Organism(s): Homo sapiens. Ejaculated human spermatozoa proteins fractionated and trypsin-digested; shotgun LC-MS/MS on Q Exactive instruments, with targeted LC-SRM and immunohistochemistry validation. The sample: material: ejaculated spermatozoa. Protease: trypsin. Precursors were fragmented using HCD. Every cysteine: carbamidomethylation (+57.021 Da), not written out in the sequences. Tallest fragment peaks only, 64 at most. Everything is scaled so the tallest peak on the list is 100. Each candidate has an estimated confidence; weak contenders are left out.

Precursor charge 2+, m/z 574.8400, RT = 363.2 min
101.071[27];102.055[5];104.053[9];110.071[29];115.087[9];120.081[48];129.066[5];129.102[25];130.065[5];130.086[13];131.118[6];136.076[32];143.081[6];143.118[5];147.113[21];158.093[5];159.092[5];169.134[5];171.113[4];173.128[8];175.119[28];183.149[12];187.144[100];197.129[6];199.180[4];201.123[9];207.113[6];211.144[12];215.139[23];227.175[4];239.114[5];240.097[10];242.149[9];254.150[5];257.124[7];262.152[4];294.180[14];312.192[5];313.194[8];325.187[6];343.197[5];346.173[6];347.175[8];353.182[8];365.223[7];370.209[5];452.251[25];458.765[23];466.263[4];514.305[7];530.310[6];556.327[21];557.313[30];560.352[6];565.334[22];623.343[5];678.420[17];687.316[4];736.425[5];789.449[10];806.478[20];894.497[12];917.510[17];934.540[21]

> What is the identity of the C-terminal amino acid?
K (lysine).

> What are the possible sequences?
* TLQQILSAFK (prob. 0.99)

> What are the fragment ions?
m/z 101.071: immonium Q
m/z 120.081: immonium F
m/z 129.102: y1-H2O+
m/z 130.086: y1-NH3+
m/z 147.113: y1+
m/z 173.128: internal LS-CO
m/z 187.144: a2+
m/z 197.129: b2-H2O+
m/z 199.180: internal IL-CO
m/z 201.123: internal LS
m/z 215.139: b2+
m/z 227.175: internal IL
m/z 242.149: internal LQ
m/z 257.124: internal QQ
m/z 294.180: y2+
m/z 325.187: b3-H2O+
m/z 343.197: b3+
m/z 365.223: y3+
m/z 370.209: internal LQQ
m/z 452.251: y4+
m/z 458.765: y8-H2O++
m/z 565.334: y5+
m/z 678.420: y6+
m/z 789.449: y7-NH3+
m/z 806.478: y7+
m/z 917.510: y8-NH3+
m/z 934.540: y8+